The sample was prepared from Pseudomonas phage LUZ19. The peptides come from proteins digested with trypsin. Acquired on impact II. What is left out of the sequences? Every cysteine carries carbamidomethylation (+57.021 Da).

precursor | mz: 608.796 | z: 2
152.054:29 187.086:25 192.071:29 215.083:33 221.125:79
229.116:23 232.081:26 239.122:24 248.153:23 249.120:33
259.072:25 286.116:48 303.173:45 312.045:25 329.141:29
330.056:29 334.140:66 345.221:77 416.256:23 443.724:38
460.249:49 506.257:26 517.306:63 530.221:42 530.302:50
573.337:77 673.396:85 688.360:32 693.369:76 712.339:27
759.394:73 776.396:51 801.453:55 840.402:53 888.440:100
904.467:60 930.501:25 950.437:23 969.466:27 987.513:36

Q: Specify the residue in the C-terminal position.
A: Arginine [R].

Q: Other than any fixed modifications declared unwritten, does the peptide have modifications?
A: Yes, the peptide carries oxidation on M4.

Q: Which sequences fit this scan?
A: TFQM[+15.9949]YNIGAR (confident, 99%)

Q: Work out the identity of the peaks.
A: 221.125 (a2+), 249.120 (b2+), 303.173 (y3+), 416.256 (y4+), 530.302 (y5+), 693.369 (y6+), 776.396 (y7-CH4SO+), 840.402 (y7+)

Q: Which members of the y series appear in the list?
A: y3, y4, y5, y6 and y7.